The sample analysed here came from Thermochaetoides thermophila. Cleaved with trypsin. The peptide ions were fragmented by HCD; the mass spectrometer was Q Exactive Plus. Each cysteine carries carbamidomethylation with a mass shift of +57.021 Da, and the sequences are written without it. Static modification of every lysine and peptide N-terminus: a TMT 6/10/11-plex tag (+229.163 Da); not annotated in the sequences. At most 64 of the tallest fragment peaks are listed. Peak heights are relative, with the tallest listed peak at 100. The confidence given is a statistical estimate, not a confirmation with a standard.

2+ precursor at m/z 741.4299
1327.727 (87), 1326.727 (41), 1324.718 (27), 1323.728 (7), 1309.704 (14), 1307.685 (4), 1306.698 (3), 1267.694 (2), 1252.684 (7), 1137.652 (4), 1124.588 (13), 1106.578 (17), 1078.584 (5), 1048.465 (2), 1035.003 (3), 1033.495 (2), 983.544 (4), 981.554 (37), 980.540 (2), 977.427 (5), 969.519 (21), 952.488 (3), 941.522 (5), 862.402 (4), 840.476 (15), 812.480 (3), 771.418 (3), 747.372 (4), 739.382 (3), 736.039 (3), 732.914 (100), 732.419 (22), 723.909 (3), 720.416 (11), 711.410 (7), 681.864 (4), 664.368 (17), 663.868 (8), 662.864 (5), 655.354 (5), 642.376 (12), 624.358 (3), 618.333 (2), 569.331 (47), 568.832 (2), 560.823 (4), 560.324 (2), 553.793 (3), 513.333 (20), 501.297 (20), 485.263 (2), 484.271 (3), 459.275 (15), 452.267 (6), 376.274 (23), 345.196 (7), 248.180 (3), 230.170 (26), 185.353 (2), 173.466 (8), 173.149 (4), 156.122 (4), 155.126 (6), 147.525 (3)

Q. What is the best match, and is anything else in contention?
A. DRPIEEHK, fairly high, 90%

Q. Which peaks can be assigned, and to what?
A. y1 at 376.274 | y2 at 513.333 | y3 at 642.376 | y4 at 771.418 | y6 at 981.554 | y7 at 1137.652 | y7^2 at 569.331 | b1 at 345.196 | b2 at 501.297 | b5 at 840.476 | b6 at 969.519 | b6^2 at 485.263 | b7 at 1106.578 | b7^2 at 553.793 | y7-H2O^2 at 560.324 | y7-NH3^2 at 560.823 | b2-NH3 at 484.271 | b6-NH3 at 952.488 | a5 at 812.480 | a6 at 941.522 | a7 at 1078.584 | parent-H2O^2 at 732.419 | parent-NH3^2 at 732.914 | cleaved tag at 230.170

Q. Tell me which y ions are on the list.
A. y1, y2, y3, y4, y6 and y7.